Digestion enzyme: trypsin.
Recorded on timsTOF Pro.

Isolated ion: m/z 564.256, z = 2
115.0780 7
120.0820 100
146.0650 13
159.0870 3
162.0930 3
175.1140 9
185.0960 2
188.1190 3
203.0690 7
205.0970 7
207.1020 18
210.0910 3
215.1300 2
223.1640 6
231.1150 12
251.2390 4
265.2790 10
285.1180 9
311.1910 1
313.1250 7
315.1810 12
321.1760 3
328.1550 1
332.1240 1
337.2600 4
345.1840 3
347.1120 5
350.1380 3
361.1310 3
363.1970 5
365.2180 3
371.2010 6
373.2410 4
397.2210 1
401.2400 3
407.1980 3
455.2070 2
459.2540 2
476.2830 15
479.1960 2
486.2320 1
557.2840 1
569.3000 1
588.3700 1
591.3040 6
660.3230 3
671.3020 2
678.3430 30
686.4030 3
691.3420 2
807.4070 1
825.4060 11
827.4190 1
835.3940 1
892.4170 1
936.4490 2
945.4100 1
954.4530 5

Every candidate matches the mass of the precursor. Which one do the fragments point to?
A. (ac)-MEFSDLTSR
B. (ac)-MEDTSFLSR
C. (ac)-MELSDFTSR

A; (ac)-MEFSDLTSR.

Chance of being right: 99%
Ions assigned: 363.1970 is y3, 476.2830 is y4, 591.3040 is y5, 678.3430 is y6, 825.4060 is y7, 954.4530 is y8, 345.1840 is y3-H2O, 459.2540 is y4-NH3, 660.3230 is y6-H2O, 807.4070 is y7-H2O, 936.4490 is y8-H2O, 146.0650 is a1, 120.0820 is F immonium